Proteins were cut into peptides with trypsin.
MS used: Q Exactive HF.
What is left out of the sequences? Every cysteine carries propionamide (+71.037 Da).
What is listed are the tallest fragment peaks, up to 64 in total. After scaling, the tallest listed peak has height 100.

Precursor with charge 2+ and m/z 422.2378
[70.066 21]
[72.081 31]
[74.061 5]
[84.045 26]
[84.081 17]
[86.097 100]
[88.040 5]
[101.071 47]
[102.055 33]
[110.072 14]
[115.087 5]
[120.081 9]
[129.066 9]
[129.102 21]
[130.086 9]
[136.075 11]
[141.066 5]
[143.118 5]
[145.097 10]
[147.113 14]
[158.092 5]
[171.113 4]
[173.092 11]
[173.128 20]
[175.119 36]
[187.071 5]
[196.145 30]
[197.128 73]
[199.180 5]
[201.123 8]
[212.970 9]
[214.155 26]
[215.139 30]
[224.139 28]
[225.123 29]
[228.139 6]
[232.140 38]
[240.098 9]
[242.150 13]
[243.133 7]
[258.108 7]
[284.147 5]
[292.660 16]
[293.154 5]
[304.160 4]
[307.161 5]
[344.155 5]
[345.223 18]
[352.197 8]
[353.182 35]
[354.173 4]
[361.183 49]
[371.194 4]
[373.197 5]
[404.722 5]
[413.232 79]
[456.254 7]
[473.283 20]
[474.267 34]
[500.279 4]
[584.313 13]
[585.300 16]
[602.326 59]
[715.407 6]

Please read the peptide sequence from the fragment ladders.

Converting the precursor at m/z 422.2378 (2+) to neutral mass gives 842.461 Da.

y series (read from the C-terminus; start 19.018, water plus a proton):
y1 175.119: +156.101 = R
y2 304.160: +129.041 = E
y3 361.183: +57.023 = G
y4 474.267: +113.084 = L/I
y5 602.326: +128.059 = Q
y6 715.407: +113.081 = L/I
Subtracting the last y ion from MH+: 128.06 = Q

With a calculated mass of 842.461 Da, QLQLGER is the matched peptide. These steps cannot tell L from I.

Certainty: 0.99
Annotation:
86.097: immonium L/I
413.232: prec-H2O++
602.326: y5
361.183: y3
101.071: a1
175.119: y1
353.182: b3-NH3
474.267: y4
102.055: immonium E
225.123: b2-NH3
224.139: b2-H2O
84.045: immonium E-H2O
214.155: a2
292.660: y5-H2O++
585.300: y5-NH3
584.313: y5-H2O
242.150: b2
352.197: b3-H2O
456.254: y4-H2O
715.407: y6
187.071: internal GE
158.092: y1-NH3
293.154: y5-NH3++
344.155: y3-NH3
143.118: internal LG-CO
171.113: internal LG
304.160: y2